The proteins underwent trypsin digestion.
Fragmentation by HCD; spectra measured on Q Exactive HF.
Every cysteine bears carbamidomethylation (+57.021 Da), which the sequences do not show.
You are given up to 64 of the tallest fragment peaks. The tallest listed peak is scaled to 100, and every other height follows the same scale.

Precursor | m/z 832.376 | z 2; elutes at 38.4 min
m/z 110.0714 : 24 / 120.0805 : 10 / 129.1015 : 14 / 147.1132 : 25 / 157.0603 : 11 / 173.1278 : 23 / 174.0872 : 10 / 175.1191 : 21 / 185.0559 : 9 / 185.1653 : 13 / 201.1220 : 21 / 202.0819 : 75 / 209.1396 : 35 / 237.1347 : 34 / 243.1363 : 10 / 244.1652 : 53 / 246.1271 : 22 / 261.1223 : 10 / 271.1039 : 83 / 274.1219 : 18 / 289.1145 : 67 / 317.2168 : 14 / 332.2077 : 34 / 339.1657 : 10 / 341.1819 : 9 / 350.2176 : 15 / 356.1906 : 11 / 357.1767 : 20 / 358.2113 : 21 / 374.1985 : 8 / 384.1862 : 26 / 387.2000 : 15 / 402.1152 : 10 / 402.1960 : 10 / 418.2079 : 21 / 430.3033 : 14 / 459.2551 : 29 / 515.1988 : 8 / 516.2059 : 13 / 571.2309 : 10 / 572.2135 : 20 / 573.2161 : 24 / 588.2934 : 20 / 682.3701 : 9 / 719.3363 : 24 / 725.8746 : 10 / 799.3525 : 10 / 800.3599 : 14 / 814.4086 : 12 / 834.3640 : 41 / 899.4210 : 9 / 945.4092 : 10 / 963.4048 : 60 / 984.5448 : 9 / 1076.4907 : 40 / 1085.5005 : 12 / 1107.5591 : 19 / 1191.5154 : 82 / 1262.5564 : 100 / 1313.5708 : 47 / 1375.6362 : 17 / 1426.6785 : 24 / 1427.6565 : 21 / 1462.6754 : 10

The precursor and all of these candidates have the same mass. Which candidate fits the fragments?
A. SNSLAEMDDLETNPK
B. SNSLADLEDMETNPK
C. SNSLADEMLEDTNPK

Option B.

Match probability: 99%
Explained peaks:
129.1015	y1-H2O
147.1132	y1
173.1278	internal-SL-CO
174.0872	a2
185.0559	b2-NH3
201.1220	internal-SL
202.0819	b2
244.1652	y2
261.1223	a3
271.1039	b3-H2O
289.1145	b3
341.1819	y3-NH3
358.2113	y3
384.1862	b4-H2O
402.1960	b4
459.2551	y4
571.2309	b6-NH3
588.2934	y5
719.3363	y6
834.3640	y7
945.4092	b9
963.4048	y8
1076.4907	y9
1191.5154	y10
1262.5564	y11
1375.6362	y12
1462.6754	y13